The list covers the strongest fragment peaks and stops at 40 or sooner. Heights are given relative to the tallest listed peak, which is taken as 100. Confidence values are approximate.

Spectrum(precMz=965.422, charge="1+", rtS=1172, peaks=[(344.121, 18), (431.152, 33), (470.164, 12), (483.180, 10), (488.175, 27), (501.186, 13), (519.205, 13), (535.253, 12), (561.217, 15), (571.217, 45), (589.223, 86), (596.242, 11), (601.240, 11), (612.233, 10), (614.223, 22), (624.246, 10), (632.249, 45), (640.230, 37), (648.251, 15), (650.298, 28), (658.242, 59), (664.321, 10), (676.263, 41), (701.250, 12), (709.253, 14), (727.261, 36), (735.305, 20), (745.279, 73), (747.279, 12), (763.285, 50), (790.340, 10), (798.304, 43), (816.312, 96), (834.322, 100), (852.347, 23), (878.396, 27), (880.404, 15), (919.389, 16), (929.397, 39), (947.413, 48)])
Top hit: SPMDGTSSAL, probability 99%
Elemental formula: C38H64N10O17S
Theoretical neutral mass: 964.4172 Da
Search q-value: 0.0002
Protein match: tRNA (32-2'-O)-methyltransferase regulator THADA (THADA, Q6YHU6)
Residues: 1333-1342
Organism: Homo sapiens
Neutral mass: 964.415 Da
Order not shown by the fragments: P2-M3
Marked peaks:
344.12: PMD internal
431.15: b4
470.16: b5-18
488.18: b5
535.25: y6
571.22: b6-18
589.22: b6
648.25: a7
650.30: y7
658.24: b7-18
676.26: b7
745.28: b8-18
763.29: b8
816.31: b9-18
834.32: b9
878.40: y9
947.41: prec-18

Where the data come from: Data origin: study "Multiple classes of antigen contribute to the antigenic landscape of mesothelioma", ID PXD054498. In terms of species, the sample is from Homo sapiens. Sample conditions: material: pleural effusion cells; clinical group: epithelioid malignant pleural mesothelioma; extract: HLA class I peptides (W6/32 immunoprecipitation). The samples were not digested with a protease. Analysis was carried out on Bruker Daltonics timsTOF series.